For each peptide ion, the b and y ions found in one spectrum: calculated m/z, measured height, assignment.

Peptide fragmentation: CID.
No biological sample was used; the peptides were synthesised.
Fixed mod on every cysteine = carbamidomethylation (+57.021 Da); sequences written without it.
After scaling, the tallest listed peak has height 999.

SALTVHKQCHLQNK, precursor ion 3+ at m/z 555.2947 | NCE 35
159.076 9 b2
195.111 17 y3^2
261.156 38 y2
272.160 120 b3
305.171 9 b6^2
320.182 36 y5^2
369.219 8 b7^2
373.208 66 b4
389.214 34 y3
400.198 27 y6^2
433.248 53 b8^2
464.227 81 y7^2
472.277 51 b5
513.263 119 b9^2
528.274 505 y8^2
596.804 620 y9^2
609.336 69 b6
638.335 161 b11^2
639.357 150 y5
646.338 377 y10^2
696.862 972 y11^2
702.364 150 b12^2
737.430 151 b7
753.404 999 y12^2
759.386 374 b13^2
788.922 41 y13^2
799.388 35 y6
865.489 10 b8
927.447 37 y7
1055.542 18 y8
1275.663 4 b11

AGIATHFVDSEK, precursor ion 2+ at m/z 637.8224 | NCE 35
242.150 133 b3
276.150 36 b6^2
276.155 36 y2
313.187 52 b4
363.187 671 y3
399.219 5 b8^2
414.235 54 b5
431.209 193 y7^2
478.214 320 y4
481.733 226 y8^2
500.248 20 b10^2
517.251 739 y9^2
551.294 240 b6
564.770 112 b11^2
573.793 433 y10^2
577.283 269 y5
602.304 295 y11^2
698.362 200 b7
724.351 618 y6
797.430 282 b8
861.410 999 y7
912.457 956 b9
962.458 769 y8
999.489 88 b10
1033.495 399 y9
1128.532 247 b11
1146.579 81 y10
1203.600 2 y11

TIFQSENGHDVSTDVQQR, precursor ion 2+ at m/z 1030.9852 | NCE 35
303.178 18 y2
362.207 9 b3
431.236 141 y3
490.266 11 b4
524.257 17 y9^2
530.305 562 y4
565.249 9 b10^2
577.298 16 b5
592.786 15 y10^2
621.297 8 y11^2
645.331 161 y5
658.299 4 b12^2
678.319 33 y12^2
706.341 17 b6
742.840 11 y13^2
746.379 206 y6
766.337 7 b14^2
786.356 203 y14^2
820.384 24 b7
833.411 999 y7
850.385 74 y15^2
877.405 50 b8
879.900 8 b16^2
923.919 902 y16^2
932.480 489 y8
943.929 9 b17^2
980.461 37 y17^2
1014.464 441 b9
1047.506 460 y9
1129.491 384 b10
1184.565 269 y10
1228.559 502 b11
1241.587 336 y11
1315.591 81 b12
1355.630 349 y12
1416.639 42 b13
1484.672 115 y13
1531.666 360 b14
1571.704 190 y14
1630.734 124 b15
1699.763 15 y15
1758.793 59 b16
1846.831 21 y16
1886.852 74 b17

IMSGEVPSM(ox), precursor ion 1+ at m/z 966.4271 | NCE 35
332.164 49 b3
350.138 999 y3
389.185 1 b4
449.206 103 y4
518.228 25 b5
578.249 4 y5
617.296 484 b6
635.271 29 y6
714.349 32 b7
722.303 128 y7
801.381 110 b8
853.343 7 y8

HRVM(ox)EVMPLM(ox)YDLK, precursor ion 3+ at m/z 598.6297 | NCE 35
188.116 11 y3^2
197.121 31 b3^2
260.197 274 y2
294.167 122 b2
335.160 103 b5^2
343.165 73 y5^2
375.224 92 y3
384.695 269 b6^2
393.236 58 b3
448.233 133 y7^2
450.215 485 b7^2
498.741 243 b8^2
513.754 320 y8^2
538.287 179 y4
540.271 260 b4
555.283 349 b9^2
563.288 551 y9^2
627.809 101 y10^2
628.801 220 b10^2
669.314 271 b5
685.323 79 y5
701.327 79 y11^2
710.333 134 b11^2
750.861 107 y12^2
767.846 999 b12^2
768.382 957 b6
798.407 83 y6
824.388 276 b13^2
895.459 301 y7
899.423 86 b7
996.475 40 b8
1026.500 164 y8
1109.559 4 b9
1125.568 6 y9
1256.595 3 b10
1419.658 5 b11

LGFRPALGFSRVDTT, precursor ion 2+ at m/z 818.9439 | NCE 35
318.181 11 b3
336.140 1 y3
378.232 1 b7^2
406.742 2 b8^2
413.209 4 y7^2
435.209 1 y4
474.282 59 b4
480.277 3 b9^2
498.261 3 y9^2
571.335 7 b5
582.306 8 y11^2
591.310 7 y5
601.843 42 b11^2
642.372 17 b6
651.378 25 b12^2
660.357 47 y12^2
678.342 14 y6
708.891 999 b13^2
733.891 8 y13^2
755.456 32 b7
759.415 127 b14^2
762.402 11 y14^2
812.478 4 b8
825.410 5 y7
882.432 33 y8
959.546 25 b9
995.516 16 y9
1046.578 13 b10
1066.553 5 y10
1163.605 166 y11
1202.679 3 b11
1301.748 1 b12
1319.707 6 y12
1416.775 1 b13
1517.822 1 b14